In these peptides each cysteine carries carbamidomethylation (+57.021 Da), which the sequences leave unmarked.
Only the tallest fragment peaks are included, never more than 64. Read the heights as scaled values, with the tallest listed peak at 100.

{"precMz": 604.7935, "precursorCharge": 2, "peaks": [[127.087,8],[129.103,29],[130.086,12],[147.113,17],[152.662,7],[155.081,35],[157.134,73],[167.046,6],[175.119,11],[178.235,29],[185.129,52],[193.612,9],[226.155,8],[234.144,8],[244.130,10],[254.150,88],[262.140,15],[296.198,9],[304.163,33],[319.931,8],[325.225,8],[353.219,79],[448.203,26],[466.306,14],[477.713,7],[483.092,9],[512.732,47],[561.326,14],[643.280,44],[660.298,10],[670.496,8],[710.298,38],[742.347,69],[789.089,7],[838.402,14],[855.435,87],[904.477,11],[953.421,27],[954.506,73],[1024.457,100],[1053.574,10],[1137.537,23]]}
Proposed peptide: ALADKFDGEDK (secure, 99%)
Modified residues: none; Error: +0.3 ppm; Explained intensity: 39%; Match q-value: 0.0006; From protein: Uncharacterized protein LOC113505626 isoform X1 (LOC113505626, A0A7E5WTR7); Location: 1147-1157; Species: Trichoplusia ni; Residues whose order the peaks leave open: D4-K5, F6-D7, G8-E9
Ions assigned: y1 (147.113), y2 (262.140), y4 (448.203), y6 (710.298), y8 (953.421), y9 (1024.457), y9++ (512.732), y10 (1137.537), b2 (185.129), y1-H2O (129.103), y1-NH3 (130.086), y2-H2O (244.130), a2 (157.134)

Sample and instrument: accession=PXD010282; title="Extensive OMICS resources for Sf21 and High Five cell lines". Species in the dataset: Spodoptera frugiperda and Trichoplusia ni. Sample conditions: strain: High Five; material: cells; extract: tryptic peptides, high pH reversed-phase prefractionated; method: MaxQuant Andromeda peak list, HCD FTMS. Protease for the digest: trypsin. Charge deconvolution was applied to those fragments whose charge was readable.